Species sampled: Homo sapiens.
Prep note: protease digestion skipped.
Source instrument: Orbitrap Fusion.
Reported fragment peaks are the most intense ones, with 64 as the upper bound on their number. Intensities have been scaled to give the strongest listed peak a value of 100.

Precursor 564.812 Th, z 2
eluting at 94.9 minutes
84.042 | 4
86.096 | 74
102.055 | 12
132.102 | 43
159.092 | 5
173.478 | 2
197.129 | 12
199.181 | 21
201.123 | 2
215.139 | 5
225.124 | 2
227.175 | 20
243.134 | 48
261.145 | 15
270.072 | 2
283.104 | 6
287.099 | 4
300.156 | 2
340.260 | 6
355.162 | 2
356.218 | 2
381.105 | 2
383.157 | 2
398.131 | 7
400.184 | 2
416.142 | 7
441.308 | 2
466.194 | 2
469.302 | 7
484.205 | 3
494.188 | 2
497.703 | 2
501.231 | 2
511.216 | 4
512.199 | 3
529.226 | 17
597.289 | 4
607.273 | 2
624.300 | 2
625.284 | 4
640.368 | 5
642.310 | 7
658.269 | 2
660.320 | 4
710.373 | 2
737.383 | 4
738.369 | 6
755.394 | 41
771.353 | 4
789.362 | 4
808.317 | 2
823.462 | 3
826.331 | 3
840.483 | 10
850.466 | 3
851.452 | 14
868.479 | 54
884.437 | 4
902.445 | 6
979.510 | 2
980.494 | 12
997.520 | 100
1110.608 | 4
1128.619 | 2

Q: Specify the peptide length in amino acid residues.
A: The peptide has 10 residues.

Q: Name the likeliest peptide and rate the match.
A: LILEGNDIEL
Posterior probability: 99%

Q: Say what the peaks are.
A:
* 86.096 = imm(L/I)
* 102.055 = imm(E)
* 132.102 = y1
* 199.181 = a2
* 227.175 = b2
* 243.134 = y2-H2O
* 261.145 = y2
* 287.099 = int(GND)
* 300.156 = int(LEG)
* 340.260 = b3
* 356.218 = y3-H2O
* 400.184 = int(GNDI)
* 416.142 = int(EGND)
* 441.308 = a4
* 469.302 = b4
* 640.368 = b6
* 642.310 = y6-H2O
* 660.320 = y6
* 737.383 = b7-H2O
* 738.369 = b7-NH3
* 755.394 = b7
* 771.353 = y7-H2O
* 789.362 = y7
* 840.483 = a8
* 850.466 = b8-H2O
* 851.452 = b8-NH3
* 868.479 = b8
* 884.437 = y8-H2O
* 902.445 = y8
* 979.510 = b9-H2O
* 980.494 = b9-NH3
* 997.520 = b9
* 1128.619 = prec

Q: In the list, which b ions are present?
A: b2, b3, b4, b6, b7, b8 and b9.

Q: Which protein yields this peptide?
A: Large ribosomal subunit protein uL6 (RPL9, P32969), residues 144 to 153.

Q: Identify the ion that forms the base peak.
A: m/z 997.520, ion b9, the first 9 residues (LILEGNDIE), charge 1+.